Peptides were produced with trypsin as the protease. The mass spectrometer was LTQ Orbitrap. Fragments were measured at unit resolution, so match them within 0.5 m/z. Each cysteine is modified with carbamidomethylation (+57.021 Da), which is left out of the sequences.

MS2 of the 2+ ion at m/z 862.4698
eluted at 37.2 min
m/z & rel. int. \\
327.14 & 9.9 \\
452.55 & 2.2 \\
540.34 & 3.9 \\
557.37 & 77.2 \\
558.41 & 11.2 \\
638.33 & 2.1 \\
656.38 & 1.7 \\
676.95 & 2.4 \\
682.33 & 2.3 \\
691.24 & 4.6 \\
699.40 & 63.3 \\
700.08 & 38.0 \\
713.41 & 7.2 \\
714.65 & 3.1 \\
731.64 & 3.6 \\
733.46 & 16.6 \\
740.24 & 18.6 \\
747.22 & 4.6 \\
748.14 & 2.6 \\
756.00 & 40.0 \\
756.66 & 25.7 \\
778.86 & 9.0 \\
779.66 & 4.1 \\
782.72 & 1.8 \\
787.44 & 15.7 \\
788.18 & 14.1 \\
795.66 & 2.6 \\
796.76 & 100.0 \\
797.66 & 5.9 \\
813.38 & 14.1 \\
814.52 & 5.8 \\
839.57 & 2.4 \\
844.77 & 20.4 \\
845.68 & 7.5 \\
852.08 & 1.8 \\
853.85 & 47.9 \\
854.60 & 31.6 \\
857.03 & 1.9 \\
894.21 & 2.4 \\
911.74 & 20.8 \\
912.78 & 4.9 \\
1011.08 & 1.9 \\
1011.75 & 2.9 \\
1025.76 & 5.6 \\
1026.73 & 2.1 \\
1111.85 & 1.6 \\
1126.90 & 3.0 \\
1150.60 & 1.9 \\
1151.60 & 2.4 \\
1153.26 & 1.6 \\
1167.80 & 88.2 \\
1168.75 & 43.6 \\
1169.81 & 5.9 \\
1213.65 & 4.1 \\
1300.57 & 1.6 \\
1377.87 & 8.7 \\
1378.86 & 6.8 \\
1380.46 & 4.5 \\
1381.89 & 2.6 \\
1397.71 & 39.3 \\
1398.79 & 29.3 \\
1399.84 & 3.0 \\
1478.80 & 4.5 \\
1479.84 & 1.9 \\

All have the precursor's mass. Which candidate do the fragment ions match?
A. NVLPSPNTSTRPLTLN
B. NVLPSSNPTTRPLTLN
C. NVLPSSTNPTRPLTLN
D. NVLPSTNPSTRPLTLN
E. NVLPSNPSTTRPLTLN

Result: C, NVLPSSTNPTRPLTLN.

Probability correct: 0.99
Peak assignments: 557.37 (y5), 713.41 (y6), 911.74 (y8), 1025.76 (y9), 1213.65 (y11), 1397.71 (y13), 756.00 (y14^2), 327.14 (b3), 699.40 (b7), 813.38 (b8), 1011.75 (b10), 1167.80 (b11), 1377.87 (b13), 1478.80 (b14), 740.24 (b14^2), 540.34 (y5-NH3), 682.33 (b7-NH3), 1150.60 (b11-NH3), 787.44 (b15-H2O^2), 796.76 (b15^2 or y15-H2O^2), 853.85 (precursor-H2O^2), 558.41 (y5 isotope), 912.78 (y8 isotope), 1026.73 (y9 isotope), 1168.75 (b11 isotope), 1378.86 (b13 isotope), 1398.79 (y13 isotope), 1479.84 (b14 isotope)